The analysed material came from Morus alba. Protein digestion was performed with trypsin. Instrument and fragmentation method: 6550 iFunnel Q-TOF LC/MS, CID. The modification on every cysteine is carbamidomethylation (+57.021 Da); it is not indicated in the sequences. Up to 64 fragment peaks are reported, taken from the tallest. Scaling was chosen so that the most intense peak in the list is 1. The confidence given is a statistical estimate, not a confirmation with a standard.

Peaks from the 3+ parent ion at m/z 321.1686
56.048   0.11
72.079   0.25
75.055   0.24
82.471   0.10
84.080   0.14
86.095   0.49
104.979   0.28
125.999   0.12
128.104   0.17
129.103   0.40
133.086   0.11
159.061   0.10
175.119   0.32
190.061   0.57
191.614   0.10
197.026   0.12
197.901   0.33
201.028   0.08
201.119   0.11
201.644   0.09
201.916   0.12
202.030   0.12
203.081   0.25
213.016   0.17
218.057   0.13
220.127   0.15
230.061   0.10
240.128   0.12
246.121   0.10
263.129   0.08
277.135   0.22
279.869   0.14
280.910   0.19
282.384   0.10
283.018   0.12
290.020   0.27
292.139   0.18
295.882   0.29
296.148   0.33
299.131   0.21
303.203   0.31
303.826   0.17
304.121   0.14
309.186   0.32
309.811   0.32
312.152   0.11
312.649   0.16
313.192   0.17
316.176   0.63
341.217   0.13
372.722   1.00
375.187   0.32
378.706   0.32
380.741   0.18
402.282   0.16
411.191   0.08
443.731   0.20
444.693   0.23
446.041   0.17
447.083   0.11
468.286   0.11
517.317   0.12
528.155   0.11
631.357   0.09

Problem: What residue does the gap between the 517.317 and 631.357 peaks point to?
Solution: Between the peaks lies a gap of 114.040, matching asparagine (N), for which the residue mass is 114.043.

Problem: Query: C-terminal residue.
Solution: That is arginine (R).

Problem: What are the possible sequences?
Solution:
* GCINDVKR (confident, 98%)

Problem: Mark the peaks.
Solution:
y6 2+	372.722
y5 2+	316.176
a2	190.061
immonium L/I	86.095
y1	175.119
immonium V	72.079
y7-H2O 2+	443.731
y3	402.282
immonium K-NH3	84.080
b2	218.057
y4	517.317
y3 2+	201.644
y5	631.357

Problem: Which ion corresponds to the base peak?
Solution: Peak m/z 372.722 -> y6 2+: the last 6 residues (INDVKR), charge 2+.

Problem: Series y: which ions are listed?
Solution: y1, y3, y4, y5 and y6.

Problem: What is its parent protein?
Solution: Peptidase C14 caspase domain-containing protein (L484_019225, W9QR00, Morus notabilis), residues 21 to 28.